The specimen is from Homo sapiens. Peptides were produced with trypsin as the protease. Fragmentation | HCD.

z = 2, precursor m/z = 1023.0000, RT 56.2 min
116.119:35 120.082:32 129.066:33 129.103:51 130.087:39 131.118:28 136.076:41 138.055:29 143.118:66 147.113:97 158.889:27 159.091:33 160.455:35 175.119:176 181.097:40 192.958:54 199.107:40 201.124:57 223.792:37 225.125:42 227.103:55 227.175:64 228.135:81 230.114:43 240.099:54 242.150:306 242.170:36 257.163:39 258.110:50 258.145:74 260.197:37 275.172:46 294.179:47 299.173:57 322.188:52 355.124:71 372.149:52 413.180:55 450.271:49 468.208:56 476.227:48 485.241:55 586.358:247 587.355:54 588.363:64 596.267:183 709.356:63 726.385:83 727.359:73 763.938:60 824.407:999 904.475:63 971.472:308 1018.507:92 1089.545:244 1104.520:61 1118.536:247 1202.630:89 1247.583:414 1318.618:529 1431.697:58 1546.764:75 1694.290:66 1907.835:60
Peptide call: LQQENLAEFFPQNYFR isolated at M+1 [90%]
Explained intensity: 60%; Bond coverage: 10 of 15; Taxon: Homo sapiens; Order not shown by the fragments: L1-Q2, Q3-N5, Q12-Y14
Annotation: y1 = 175.119; y2 = 322.188; y5 = 727.359; y6 = 824.407; y7 = 971.472; y8 = 1118.536; y9 = 1247.583; y10 = 1318.618; y11 = 1431.697; b2 = 242.150; b6 = 726.385; b2-NH3 = 225.125; b5-NH3 = 596.267; b6-NH3 = 709.356; internal-NL = 228.135; internal-QE-CO = 230.114; internal-QE-H2O = 240.099; internal-QE = 258.110; internal-NLA = 299.173; internal-QEN = 372.149; immonium F = 120.082; immonium Y = 136.076